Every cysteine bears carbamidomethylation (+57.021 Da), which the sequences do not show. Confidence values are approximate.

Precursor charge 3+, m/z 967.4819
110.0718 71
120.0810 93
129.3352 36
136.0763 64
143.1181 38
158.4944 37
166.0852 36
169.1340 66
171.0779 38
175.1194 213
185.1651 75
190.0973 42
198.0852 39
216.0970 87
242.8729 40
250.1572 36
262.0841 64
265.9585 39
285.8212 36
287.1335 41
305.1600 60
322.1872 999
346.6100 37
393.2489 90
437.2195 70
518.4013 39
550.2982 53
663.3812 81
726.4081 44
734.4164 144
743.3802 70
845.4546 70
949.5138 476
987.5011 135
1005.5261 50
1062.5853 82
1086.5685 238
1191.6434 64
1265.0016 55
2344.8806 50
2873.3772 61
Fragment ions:
m/z 175.12: y1 +R
m/z 322.19: y2 +F
m/z 437.22: y3 +D
m/z 550.30: y4 +L
m/z 663.38: y5 +I
m/z 734.42: y6 +A
m/z 949.51: y8 +SQ
m/z 1062.59: y9 +I
m/z 1191.64: y10 +E
m/z 1005.53: b9
m/z 305.16: y2-NH3
m/z 845.45: y7-NH3
m/z 743.38: b7-H2O
m/z 987.50: b9-H2O
m/z 1086.57: b10-H2O
m/z 216.10: int NT
m/z 262.08: int M(+15.99)N
m/z 287.13: int SQA
m/z 110.07: imm. H
m/z 120.08: imm. F
Likeliest peptide: EPVIQHGPFVM(+15.99)NTNEEISQAILDFR, probability 0.90
Modified residues: oxidation on M11
Chemical formula: C128H198N34O41S
Mass error: +2.2 ppm
Bonds covered: 10 of 24
Order not fixed by the main ion series: E1-F9, V10-E15, S18-Q19

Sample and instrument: Sample from Homo sapiens. Conditions of this sample: strain: HUVEC (primary human umbilical vein endothelial cells); material: endothelial cells; treatment: interleukin 1-beta; extract: cytoplasmic fraction; method: Q Exactive, data-dependent acquisition, label-free. Enzymatic digestion was performed using trypsin. Frag. method: HCD.